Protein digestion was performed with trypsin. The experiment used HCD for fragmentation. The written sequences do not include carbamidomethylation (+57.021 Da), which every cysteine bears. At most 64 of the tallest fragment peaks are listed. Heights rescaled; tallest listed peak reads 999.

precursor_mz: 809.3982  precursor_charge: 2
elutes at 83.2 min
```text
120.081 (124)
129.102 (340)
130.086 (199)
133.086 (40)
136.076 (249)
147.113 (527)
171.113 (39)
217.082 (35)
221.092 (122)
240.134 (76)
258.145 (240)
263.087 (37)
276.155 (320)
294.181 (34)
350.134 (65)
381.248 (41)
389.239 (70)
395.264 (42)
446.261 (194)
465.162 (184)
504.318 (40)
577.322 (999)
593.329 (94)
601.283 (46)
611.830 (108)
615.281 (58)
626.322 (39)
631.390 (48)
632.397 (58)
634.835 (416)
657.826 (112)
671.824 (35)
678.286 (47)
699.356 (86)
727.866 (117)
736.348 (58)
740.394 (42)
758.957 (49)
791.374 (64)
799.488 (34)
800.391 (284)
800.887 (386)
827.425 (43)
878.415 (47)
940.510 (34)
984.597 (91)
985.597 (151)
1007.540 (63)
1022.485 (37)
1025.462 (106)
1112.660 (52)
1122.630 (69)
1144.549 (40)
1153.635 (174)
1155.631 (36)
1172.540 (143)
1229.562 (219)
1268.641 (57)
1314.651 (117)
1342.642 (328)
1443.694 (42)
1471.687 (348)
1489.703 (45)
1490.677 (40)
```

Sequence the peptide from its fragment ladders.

The 2+ precursor at m/z 809.3982 corresponds to a neutral mass of 1616.782 Da.

From the C-terminus, the y series, with water plus one proton (19.018) as its origin:
y1 147.113: +128.095 = K
y2 276.155: +129.042 = E
y3 389.239: +113.084 = L/I
y4 446.261: +57.022 = G
y5 593.329: +147.068 = F
y6 740.394: +147.065 = F
y7 827.425: +87.031 = S
y8 940.510: +113.085 = L/I
y10 1153.635: +213.125 = a gap that could be G + R, or N + V
Step from the final y ion to the whole peptide (MH+): 464.15 = a gap, not read here

The b-ion series, read from the N-terminus, with a start of 1.007 (one proton):
b2 221.092: +220.085 = a gap that could be G + Y
b3 350.134: +129.042 = E
b4 465.162: +115.028 = possibly D
b6 678.286: +213.124 = a gap that could be G + R, or N + V
b7 791.374: +113.088 = L/I
b9 1025.462: +234.088 = a gap that could be A + Y, or F + S
b10 1172.540: +147.078 = F
b11 1229.562: +57.022 = G
b12 1342.642: +113.080 = L/I
b13 1471.687: +129.045 = E
MH+ - H2O - last b ion: 128.09 = K

So far the sequence reads [gap 220.085]E[gap 115.028][gap 213.124]LSFFGLEK, with masses in place of the unread parts. L stands for leucine or isoleucine, which have the same mass.

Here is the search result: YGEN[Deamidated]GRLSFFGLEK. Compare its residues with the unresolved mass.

YG accounts for the 220.085 gap (calc. 220.085).
N[Deamidated] accounts for the 115.028 gap (calc. 115.027).
GR accounts for the 213.124 gap (calc. 213.123).
The peptide's calculated mass is 1616.783 Da.

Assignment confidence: confident
Peak identities:
120.081 → F immonium
129.102 → y1-H2O
130.086 → y1-NH3
136.076 → Y immonium
147.113 → y1
171.113 → int(GL)
221.092 → b2
258.145 → y2-H2O
276.155 → y2
350.134 → b3
389.239 → y3
446.261 → y4
465.162 → b4
577.322 → y10++
593.329 → y5
615.281 → b11++
626.322 → y11-NH3++
634.835 → y11++
671.824 → b12++
678.286 → b6
699.356 → y12++
727.866 → y13++
736.348 → b13++
740.394 → y6
791.374 → b7
800.391 → prec-H2O++
800.887 → prec-NH3++
827.425 → y7
940.510 → y8
1025.462 → b9
1144.549 → a10
1153.635 → y10
1172.540 → b10
1229.562 → b11
1314.651 → a12
1342.642 → b12
1443.694 → a13
1471.687 → b13